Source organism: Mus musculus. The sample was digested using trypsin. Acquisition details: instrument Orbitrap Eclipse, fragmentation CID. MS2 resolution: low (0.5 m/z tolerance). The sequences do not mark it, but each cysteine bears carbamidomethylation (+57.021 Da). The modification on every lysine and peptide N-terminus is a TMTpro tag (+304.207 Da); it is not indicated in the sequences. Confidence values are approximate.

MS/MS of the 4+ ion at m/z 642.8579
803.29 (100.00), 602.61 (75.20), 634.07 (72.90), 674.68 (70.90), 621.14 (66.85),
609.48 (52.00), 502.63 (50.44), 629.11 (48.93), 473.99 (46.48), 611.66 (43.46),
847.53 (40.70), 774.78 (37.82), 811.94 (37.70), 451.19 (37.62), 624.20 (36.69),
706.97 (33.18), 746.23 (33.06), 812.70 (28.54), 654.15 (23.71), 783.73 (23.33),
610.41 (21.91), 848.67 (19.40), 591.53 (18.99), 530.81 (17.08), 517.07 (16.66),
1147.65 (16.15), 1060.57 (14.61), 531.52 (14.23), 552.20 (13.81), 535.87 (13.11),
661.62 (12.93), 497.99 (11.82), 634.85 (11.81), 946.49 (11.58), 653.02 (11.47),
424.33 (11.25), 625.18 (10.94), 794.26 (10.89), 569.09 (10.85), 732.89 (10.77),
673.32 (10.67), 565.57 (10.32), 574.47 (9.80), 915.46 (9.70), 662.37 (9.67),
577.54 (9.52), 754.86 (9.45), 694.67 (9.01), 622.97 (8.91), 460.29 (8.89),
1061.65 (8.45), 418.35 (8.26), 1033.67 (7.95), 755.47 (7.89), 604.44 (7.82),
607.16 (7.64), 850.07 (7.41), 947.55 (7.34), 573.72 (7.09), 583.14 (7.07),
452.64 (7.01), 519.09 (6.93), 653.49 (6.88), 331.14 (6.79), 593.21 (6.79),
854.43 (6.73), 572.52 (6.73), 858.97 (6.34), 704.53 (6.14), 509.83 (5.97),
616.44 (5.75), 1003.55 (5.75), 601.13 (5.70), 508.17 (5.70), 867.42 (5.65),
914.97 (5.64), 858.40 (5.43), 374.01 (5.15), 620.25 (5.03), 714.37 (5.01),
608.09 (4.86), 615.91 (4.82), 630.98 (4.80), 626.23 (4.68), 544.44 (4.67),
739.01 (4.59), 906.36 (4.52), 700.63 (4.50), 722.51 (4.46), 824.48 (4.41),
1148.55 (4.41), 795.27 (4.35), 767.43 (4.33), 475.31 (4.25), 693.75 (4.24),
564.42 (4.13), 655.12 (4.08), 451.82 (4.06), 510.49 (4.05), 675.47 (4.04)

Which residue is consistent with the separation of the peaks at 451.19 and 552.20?
gap=101.01; residue=threonine (T); residue mass=101.05

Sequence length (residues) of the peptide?
Peptide length = 20 residues.

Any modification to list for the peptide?
No modification to report.

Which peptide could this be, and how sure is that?
IGWADVGGWTGQGGSILGTK (high, 99%)

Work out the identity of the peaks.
{"451.19": "y1", "552.20": "y2", "609.48": "y3", "722.51": "y4", "611.66": "y10²⁺", "662.37": "y11²⁺", "754.86": "y12²⁺", "783.73": "y13²⁺", "811.94": "y14²⁺", "418.35": "b1", "475.31": "b2", "847.53": "b5", "946.49": "b6", "1003.55": "b7", "1060.57": "b8", "674.68": "b10²⁺", "591.53": "y3-H2O", "1147.65": "y9-NH3", "610.41": "y3 iso1", "848.67": "b5 iso1", "947.55": "b6 iso1", "1061.65": "b8 iso1", "1148.55": "y9-NH3 iso1"}